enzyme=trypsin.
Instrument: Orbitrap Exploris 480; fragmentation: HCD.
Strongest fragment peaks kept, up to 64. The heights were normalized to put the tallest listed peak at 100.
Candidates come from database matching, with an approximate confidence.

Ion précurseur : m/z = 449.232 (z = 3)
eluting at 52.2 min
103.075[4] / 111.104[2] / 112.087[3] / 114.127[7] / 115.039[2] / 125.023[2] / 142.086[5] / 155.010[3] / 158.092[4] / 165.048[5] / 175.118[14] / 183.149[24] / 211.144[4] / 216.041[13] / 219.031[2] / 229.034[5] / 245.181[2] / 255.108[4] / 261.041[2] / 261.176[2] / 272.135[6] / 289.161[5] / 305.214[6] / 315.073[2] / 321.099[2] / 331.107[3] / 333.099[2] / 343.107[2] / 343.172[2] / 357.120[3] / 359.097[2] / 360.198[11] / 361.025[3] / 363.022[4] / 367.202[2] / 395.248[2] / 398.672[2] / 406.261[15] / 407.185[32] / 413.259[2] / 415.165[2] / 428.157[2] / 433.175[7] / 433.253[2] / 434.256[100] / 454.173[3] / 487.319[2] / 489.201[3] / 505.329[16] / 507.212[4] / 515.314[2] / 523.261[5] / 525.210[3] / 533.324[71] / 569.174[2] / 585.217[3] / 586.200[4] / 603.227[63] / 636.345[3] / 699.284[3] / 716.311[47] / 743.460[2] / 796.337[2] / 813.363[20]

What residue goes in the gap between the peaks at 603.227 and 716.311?
Gap 113.084: leucine or isoleucine (L/I), residue mass 113.084.

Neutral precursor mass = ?
First m/z − 1.00728, then × 3: 1344.674 Da.

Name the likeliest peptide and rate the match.
(tmtpro)-EVPIY(ph)ANR
P(correct): 0.99
Other candidates: none in contention

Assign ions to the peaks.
[(112.087, "imm. R-NH3"), (158.092, "y1-NH3"), (175.118, "y1"), (183.149, "PI-CO internal"), (211.144, "PI internal"), (216.041, "imm. Y(ph)"), (272.135, "y2-NH3"), (289.161, "y2"), (305.214, "intact tag"), (315.073, "Y(ph)A internal"), (343.172, "y3-NH3"), (357.120, "IY(ph) internal"), (360.198, "y3"), (398.672, "y6-NH3++"), (406.261, "a1"), (407.185, "y6++"), (428.157, "IY(ph)A internal"), (434.256, "b1"), (454.173, "PIY(ph) internal"), (505.329, "a2"), (515.314, "b2-H2O"), (525.210, "PIY(ph)A internal"), (533.324, "b2"), (585.217, "y4-H2O"), (586.200, "y4-NH3"), (603.227, "y4"), (699.284, "y5-NH3"), (716.311, "y5"), (743.460, "b4"), (796.337, "y6-NH3"), (813.363, "y6")]

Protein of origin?
Disintegrin and metalloproteinase domain-containing protein 9 (ADAM9, Q13443), residues 765 to 772.

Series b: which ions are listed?
b1, b2 and b4.

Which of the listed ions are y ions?
y1, y2, y3, y4, y5 and y6.